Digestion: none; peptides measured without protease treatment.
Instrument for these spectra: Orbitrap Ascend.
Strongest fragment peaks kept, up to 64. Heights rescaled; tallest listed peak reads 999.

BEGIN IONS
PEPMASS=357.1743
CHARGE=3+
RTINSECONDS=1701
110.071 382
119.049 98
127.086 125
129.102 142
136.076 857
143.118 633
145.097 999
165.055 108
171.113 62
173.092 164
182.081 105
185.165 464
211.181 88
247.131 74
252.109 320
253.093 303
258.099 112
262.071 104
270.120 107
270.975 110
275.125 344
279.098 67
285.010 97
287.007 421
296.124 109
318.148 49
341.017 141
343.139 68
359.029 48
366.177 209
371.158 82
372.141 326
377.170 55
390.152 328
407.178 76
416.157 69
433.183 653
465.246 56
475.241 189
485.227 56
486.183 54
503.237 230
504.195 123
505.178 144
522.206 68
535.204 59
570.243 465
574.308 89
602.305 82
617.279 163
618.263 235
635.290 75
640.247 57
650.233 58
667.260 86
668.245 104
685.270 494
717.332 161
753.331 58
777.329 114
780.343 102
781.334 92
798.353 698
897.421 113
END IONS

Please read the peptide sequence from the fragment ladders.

At charge 3+, a precursor m/z of 357.1743 gives a neutral mass of 1068.501 Da.

y series read C-terminus first; origin at water plus a proton (19.018):
y1 182.081: +163.063 = Y
y2 296.124: +114.043 = N
y3 433.183: +137.059 = H
y4 570.243: +137.060 = H
y5 685.270: +115.027 = D
y6 798.353: +113.083 = L/I
y7 897.421: +99.068 = V
From the end of the y ladder to the whole peptide (MH+): 172.09 = a gap that fits A + T (order open)

Together the steps give {172.09}VLDHHNY, with each open stretch written as its mass. I and L are not distinguished.

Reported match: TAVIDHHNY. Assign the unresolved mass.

- TA: calculated 172.085, observed 172.09
The whole peptide comes to 1068.499 Da, against 1068.501 measured.

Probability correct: 0.99
What each peak is:
110.071 H immonium
136.076 Y immonium
143.118 int(AV-28)
145.097 a2
171.113 int(AV)
173.092 b2
182.081 y1
247.131 int(HH-28)
252.109 int(HN)
253.093 int(DH)
275.125 int(HH)
279.098 y2-17
296.124 y2
343.139 y5(2+)
366.177 int(IDH)
390.152 int(DHH)
416.157 y3-17
433.183 y3
465.246 int(VIDH)
503.237 int(IDHH)
504.195 int(DHHN)
570.243 y4
667.260 y5-18
668.245 y5-17
685.270 y5
780.343 y6-18
781.334 y6-17
798.353 y6
897.421 y7